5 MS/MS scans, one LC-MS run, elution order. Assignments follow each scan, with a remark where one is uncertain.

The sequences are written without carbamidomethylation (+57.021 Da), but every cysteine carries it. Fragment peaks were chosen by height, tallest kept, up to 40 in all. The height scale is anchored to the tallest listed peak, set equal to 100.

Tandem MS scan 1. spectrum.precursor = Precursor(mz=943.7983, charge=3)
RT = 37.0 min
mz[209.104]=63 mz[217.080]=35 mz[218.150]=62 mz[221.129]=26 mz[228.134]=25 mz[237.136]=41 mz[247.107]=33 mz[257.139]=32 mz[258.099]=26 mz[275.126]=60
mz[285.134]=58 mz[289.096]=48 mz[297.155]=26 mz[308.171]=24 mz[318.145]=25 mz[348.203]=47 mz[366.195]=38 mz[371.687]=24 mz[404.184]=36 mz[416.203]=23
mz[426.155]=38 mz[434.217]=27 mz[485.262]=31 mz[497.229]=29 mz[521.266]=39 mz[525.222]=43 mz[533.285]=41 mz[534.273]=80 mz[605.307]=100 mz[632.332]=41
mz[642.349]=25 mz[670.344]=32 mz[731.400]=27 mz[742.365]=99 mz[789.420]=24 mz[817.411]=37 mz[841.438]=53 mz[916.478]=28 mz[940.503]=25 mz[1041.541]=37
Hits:
1. GQPIHHFVGTSTFSEYTVVHAGCVAK | 0.90
Annotation:
| m/z | ion |
|---|---|
| 218.150 | y2 |
| 534.273 | y5 |
| 605.307 | y6 |
| 742.365 | y7 |
| 371.687 | y7^2 |
| 841.438 | y8 |
| 940.503 | y9 |
| 1041.541 | y10 |
| 533.285 | b5 |
| 670.344 | b6 |
| 817.411 | b7 |
| 916.478 | b8 |
| 642.349 | a6 |
| 789.420 | a7 |
| 289.096 | int AGC |
| 308.171 | int VHA |
| 348.203 | int PIH |
| 426.155 | int HAGC |
| 485.262 | int PIHH |
| 632.332 | int PIHHF |
| 731.400 | int PIHHFV |

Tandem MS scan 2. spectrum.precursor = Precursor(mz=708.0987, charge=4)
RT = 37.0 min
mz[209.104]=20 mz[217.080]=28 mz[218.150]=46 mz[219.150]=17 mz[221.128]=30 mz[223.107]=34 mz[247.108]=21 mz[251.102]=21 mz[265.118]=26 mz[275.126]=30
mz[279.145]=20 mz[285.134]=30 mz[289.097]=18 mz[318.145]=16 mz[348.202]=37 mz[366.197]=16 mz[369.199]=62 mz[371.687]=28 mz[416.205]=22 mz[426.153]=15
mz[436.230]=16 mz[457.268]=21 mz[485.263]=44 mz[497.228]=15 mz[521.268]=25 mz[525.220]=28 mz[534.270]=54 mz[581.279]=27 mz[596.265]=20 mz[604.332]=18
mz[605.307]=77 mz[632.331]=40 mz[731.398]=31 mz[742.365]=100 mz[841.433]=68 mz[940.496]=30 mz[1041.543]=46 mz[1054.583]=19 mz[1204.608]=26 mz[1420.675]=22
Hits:
1. GQPIHHFVGTSTFSEYTVVHAGCVAK | 0.90
Annotation:
| m/z | ion |
|---|---|
| 218.150 | y2 |
| 534.270 | y5 |
| 605.307 | y6 |
| 742.365 | y7 |
| 371.687 | y7^2 |
| 841.433 | y8 |
| 940.496 | y9 |
| 1041.543 | y10 |
| 1204.608 | y11 |
| 1420.675 | y13 |
| 289.097 | int AGC |
| 348.202 | int PIH |
| 426.153 | int HAGC |
| 485.263 | int PIHH |
| 632.331 | int PIHHF |
| 731.398 | int PIHHFV |

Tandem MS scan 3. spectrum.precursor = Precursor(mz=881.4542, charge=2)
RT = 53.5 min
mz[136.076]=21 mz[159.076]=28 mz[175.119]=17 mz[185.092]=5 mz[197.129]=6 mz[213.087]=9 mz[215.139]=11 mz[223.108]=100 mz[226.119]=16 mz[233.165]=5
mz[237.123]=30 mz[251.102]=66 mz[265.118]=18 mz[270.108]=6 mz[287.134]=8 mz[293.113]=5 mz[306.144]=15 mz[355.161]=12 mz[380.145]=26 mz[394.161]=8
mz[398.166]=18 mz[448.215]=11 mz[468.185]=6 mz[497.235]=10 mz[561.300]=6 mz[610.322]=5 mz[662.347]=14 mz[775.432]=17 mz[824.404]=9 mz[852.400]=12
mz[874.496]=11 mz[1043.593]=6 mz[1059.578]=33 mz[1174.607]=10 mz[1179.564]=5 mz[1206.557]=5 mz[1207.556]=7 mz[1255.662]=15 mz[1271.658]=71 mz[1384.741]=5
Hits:
1. TYELPDGQVITIGAER | 0.75
Annotation:
| m/z | ion |
|---|---|
| 175.119 | y1 |
| 1043.593 | y10 |
| 1255.662 | y12 |
| 265.118 | b2 |
| 394.161 | b3 |
| 287.134 | y2-17 |
| 237.123 | a2 |
| 136.076 | Imm-Y |

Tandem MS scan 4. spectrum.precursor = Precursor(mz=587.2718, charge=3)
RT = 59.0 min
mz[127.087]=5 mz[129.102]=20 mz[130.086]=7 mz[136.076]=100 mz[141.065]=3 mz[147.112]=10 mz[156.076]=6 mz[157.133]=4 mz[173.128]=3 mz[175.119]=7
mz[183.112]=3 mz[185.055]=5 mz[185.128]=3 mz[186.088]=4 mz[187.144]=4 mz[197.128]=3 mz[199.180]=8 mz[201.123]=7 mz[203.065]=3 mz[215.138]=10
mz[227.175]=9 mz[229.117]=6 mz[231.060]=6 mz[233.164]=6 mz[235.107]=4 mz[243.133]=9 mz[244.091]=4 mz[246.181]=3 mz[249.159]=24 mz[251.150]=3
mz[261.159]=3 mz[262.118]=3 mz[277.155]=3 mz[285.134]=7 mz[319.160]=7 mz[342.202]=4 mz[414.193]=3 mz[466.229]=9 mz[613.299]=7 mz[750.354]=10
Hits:
1. YLDDFNEIHFFGDK | 0.90
Annotation:
| m/z | ion |
|---|---|
| 147.112 | y1 |
| 319.160 | y3 |
| 466.229 | y4 |
| 613.299 | y5 |
| 750.354 | y6 |
| 277.155 | b2 |
| 129.102 | y1-18 |
| 130.086 | y1-17 |
| 249.159 | a2 |
| 201.123 | int LD-28 |
| 203.065 | int DD-28 |
| 215.138 | int EI-28 |
| 229.117 | int LD |
| 231.060 | int DD |
| 243.133 | int EI |
| 244.091 | int NE |
| 251.150 | int IH |
| 262.118 | int FN |
| 285.134 | int HF |
| 136.076 | Imm-Y |

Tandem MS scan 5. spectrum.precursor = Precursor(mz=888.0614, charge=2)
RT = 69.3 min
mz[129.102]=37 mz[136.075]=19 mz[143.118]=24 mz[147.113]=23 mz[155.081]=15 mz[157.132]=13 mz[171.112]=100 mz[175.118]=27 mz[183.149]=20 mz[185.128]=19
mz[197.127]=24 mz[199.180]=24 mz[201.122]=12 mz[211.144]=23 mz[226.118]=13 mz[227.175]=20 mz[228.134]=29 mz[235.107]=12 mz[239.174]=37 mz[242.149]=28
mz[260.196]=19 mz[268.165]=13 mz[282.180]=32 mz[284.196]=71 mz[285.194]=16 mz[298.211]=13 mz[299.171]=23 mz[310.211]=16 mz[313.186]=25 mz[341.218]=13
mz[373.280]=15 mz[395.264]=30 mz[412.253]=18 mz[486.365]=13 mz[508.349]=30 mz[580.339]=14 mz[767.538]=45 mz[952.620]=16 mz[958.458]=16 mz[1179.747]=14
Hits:
1. VALLGAAGGIGQPLALLIK | 0.99
Annotation:
| m/z | ion |
|---|---|
| 147.113 | y1 |
| 260.196 | y2 |
| 373.280 | y3 |
| 486.365 | y4 |
| 767.538 | y7 |
| 952.620 | y9 |
| 1179.747 | y12 |
| 171.112 | b2 |
| 284.196 | b3 |
| 129.102 | y1-18 |
| 143.118 | a2 |
| 228.134 | int GGI |
| 242.149 | int LGA |
| 282.180 | int PLA |
| 298.211 | int ALL |
| 299.171 | int IGQ |
| 313.186 | int LGAA |
| 395.264 | int PLAL |
| 508.349 | int PLALL |

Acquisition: Cleavage enzyme: trypsin. Acquired with HCD fragmentation.